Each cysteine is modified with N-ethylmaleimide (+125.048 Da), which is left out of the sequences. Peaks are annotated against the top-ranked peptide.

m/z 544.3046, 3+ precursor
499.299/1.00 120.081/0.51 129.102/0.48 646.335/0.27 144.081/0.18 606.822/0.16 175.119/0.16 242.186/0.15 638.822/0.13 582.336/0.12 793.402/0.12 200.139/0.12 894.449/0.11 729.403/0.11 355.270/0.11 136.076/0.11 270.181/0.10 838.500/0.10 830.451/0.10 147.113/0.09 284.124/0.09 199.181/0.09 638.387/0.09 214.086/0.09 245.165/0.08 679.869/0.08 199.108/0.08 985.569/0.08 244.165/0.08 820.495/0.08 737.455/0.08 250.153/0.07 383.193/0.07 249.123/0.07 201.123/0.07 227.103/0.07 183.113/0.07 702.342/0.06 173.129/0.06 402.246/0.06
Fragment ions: {"175.12": "y_1 +R", "402.25": "y_3 +LN", "499.30": "y_4 +P", "250.15": "y_4++", "646.34": "y_5 +M[Oxidation]", "793.40": "y_6 +F", "894.45": "y_7 +T", "638.82": "y_11++", "242.19": "b_2 +LK", "355.27": "b_3 +L", "638.39": "b_6 +PGE", "737.46": "b_7 +V", "838.50": "b_8 +T", "985.57": "b_9 +F", "582.34": "y_5-CH4SO", "729.40": "y_6-CH4SO", "830.45": "y_7-CH4SO", "820.50": "b_8-H2O", "606.82": "b_11-NH3++", "173.13": "int. VT-CO", "183.11": "int. VT-H2O", "201.12": "int. VT", "249.12": "int. TF", "284.12": "int. PGE", "383.19": "int. PGEV", "120.08": "imm(F)"}
Proposed peptides: {"LKLPGEVTFM[Oxidation]PLNR": 0.99}
PTMs: oxidation on M10 | Elemental formula: C74H123N19O20S | Theoretical neutral mass: 1629.8912 Da | Mass error: +0.4 ppm | Explained intensity: 70% | Bonds covered: 9 of 13 | Precursor neutral mass: 1629.892 Da | Order not fixed by the main ion series: L1-K2, P4-E6, L12-N13

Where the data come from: Taxon: Drosophila melanogaster. Conditions of this sample: strain: S2R+; material: cells; genotype: control knockdown (lacZ dsRNA). Protein digestion was performed with trypsin. Fragment spectra were generated by HCD and measured on Q Exactive Plus.